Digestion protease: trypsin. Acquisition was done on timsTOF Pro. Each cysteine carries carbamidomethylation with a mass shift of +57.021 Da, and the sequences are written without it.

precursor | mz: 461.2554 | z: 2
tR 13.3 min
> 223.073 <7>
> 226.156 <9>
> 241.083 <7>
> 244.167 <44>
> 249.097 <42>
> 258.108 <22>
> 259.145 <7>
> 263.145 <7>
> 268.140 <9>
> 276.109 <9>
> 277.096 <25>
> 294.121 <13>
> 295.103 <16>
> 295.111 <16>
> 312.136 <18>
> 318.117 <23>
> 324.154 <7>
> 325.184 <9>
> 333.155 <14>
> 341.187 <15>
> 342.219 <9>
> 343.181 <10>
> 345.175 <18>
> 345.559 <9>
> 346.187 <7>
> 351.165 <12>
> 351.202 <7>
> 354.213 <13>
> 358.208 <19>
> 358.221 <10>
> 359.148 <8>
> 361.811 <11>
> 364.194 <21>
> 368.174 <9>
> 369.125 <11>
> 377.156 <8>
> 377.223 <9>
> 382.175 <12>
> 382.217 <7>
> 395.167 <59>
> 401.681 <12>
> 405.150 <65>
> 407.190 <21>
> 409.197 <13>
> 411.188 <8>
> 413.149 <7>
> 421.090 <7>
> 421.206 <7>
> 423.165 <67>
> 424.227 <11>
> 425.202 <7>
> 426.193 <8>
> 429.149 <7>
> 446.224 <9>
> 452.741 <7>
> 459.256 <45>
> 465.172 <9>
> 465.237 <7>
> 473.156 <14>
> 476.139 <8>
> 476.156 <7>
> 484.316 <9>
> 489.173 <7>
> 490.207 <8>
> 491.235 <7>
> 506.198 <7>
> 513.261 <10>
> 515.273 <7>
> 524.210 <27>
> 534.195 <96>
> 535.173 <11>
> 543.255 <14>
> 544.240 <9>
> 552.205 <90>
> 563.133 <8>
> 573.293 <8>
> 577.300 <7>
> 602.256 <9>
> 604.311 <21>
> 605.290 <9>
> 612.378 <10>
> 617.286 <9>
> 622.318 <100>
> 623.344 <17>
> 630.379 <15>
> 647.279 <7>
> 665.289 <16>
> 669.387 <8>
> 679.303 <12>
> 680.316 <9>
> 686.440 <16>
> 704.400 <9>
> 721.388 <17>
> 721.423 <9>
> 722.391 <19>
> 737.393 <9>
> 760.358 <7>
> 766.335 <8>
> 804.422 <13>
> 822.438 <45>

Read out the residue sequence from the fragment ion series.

The precursor's neutral mass is 920.496 Da, given m/z 461.2554 and charge 2+.

y series read C-terminus first; origin at water plus a proton (19.018):
y2 244.167: +225.149 = a gap that may be K + P (this step gives no order)
y3 358.208: +114.041 = N
y4 459.256: +101.048 = T
y5 622.318: +163.062 = Y
y6 721.388: +99.070 = V
y7 822.438: +101.050 = T
From: last y ion; to: whole peptide (MH+); difference: 99.07 = V

These steps get as far as VTVYTN<gap 225.149>, leaving the gaps open.

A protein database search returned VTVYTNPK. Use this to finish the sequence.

- PK: calculated 225.148, observed 225.149
Its calculated mass is 920.497 Da, and the precursor gives 920.496.

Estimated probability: 0.99
Annotation:
mz,ion
226.156,y2-18
244.167,y2
358.208,y3
452.741,precursor-17(2+)
459.256,y4
465.237,int TVYT
604.311,y5-18
605.290,y5-17
622.318,y5
721.388,y6
804.422,y7-18
822.438,y7